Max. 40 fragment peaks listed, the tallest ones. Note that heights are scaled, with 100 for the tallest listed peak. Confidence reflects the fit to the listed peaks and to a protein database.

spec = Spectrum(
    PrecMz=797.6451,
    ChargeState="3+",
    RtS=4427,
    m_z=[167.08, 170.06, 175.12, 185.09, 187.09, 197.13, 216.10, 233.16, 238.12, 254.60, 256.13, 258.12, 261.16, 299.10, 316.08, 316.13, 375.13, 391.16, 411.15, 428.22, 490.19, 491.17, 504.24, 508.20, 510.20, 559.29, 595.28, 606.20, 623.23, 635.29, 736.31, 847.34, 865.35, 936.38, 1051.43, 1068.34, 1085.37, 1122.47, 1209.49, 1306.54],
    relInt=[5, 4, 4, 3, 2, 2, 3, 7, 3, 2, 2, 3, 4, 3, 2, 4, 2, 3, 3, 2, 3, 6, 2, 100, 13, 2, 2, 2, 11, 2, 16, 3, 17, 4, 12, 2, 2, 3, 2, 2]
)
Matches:
1. LFENMEGDC[+45.9877]PSAWEIDPSC[+45.9877]R, probability 90%
Labelled peaks: internal PS-H2O 167.08, y1 175.12, internal PS 185.09, a2 233.16, internal PSA-H2O 238.12, y4++ 254.60, internal PSA 256.13, internal AW 258.12, b2 261.16, internal WE 316.13, internal ENM 375.13, internal FEN 391.16, y3 411.15, y4-H2O 490.19, y4-NH3 491.17, b4 504.24, y4 508.20, y5-NH3 606.20, y5 623.23, b5 635.29, y6 736.31, y7-H2O 847.34, y7 865.35, b8 936.38, y8 1051.43, b9-NH3 1068.34, b9 1085.37, y9 1122.47, y10 1209.49, y11 1306.54

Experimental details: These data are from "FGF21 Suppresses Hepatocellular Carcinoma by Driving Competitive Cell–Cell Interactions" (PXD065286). The sample was taken from Canis lupus familiaris. Conditions of this sample: strain: MDCK; material: cells; genotype: FLAG-tagged ASK1 stable expression with tetracycline-inducible Scrib shRNA; extract: biotin switch, anti-FLAG immunoprecipitation of ASK1, trypsin digest. Digestion was done with trypsin. Note that the instrument was Q Exactive.